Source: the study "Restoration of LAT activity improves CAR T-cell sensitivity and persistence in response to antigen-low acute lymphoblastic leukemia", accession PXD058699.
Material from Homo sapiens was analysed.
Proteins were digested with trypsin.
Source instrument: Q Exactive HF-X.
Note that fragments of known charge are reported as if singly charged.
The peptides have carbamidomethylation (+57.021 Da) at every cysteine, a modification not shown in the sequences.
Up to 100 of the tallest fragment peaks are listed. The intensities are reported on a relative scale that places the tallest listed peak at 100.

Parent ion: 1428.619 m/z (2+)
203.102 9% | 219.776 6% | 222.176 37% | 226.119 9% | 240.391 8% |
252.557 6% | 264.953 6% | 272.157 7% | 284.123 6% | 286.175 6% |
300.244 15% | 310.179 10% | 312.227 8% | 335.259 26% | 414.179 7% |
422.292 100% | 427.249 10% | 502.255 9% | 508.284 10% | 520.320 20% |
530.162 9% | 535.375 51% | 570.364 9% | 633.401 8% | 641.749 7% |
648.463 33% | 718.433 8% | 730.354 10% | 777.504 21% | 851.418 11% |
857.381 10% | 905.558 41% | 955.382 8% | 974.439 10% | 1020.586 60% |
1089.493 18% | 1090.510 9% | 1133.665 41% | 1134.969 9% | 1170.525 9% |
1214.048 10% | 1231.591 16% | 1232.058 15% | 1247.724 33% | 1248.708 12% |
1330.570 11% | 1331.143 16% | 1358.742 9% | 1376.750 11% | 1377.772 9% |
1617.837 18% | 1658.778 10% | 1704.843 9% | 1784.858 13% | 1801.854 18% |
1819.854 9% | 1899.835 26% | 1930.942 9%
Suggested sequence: VVIDSDTEDS[+79.9663]GS[+79.9663]DENLDQELLSLAK[+4.0251] (prob. 0.75) / VVIDS[+79.9663]DTEDSGS[+79.9663]DENLDQELLSLAK[+4.0251] (prob. 0.10) / VVIDSDT[+79.9663]EDSGS[+79.9663]DENLDQELLSLAK[+4.0251] (prob. 0.10)
Neutral mass: 2855.223 Da
Assignments under the best match: 222.176 y2, 335.259 y3, 422.292 y4, 535.375 y5, 648.463 y6, 777.504 y7, 905.558 y8, 1020.586 y9, 1133.665 y10, 1247.724 y11, 1376.750 y12, 1658.778 y14, 312.227 b3, 427.249 b4, 730.354 b7, 974.439 b9, 1358.742 y12-H2O, 1617.837 y15-H3PO4, 1784.858 y16-H3PO4, 1899.835 y17-H3PO4